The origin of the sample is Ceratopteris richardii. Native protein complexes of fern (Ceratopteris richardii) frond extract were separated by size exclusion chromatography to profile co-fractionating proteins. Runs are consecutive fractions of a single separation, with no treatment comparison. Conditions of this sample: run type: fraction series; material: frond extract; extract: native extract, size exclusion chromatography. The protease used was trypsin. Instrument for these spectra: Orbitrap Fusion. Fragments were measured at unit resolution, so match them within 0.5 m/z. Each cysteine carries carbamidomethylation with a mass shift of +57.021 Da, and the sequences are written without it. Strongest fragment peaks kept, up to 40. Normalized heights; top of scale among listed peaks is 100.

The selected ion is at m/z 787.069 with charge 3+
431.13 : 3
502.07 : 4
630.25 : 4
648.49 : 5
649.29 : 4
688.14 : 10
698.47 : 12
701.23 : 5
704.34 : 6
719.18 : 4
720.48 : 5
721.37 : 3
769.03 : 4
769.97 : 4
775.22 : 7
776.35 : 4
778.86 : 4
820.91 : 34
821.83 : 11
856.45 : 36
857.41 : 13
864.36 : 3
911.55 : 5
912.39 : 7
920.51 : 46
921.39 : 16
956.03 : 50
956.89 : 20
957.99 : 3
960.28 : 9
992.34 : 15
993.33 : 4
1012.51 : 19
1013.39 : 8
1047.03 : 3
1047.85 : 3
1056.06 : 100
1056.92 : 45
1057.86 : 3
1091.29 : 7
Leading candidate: TFSLAQAAEAQQLLETSQHTGK (high, 90%)
Formula: C101H163N29O36
Calculated mass: 2358.1816 Da
Explained intensity: 57%
Bonds covered: 6 of 21
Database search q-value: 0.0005
Protein match: Enoyl reductase (ER) domain-containing protein (KP509_11G084200, A0A8T2TWP8)
Peaks accounted for:
b4-H2O 431.13
b6-H2O 630.25
b6 648.49
y20-H2O+++ 698.47
b7 719.18
y15++ 820.91
y16++ 856.45
y17++ 920.51
y18++ 956.03
y19++ 1012.51
y20++ 1056.06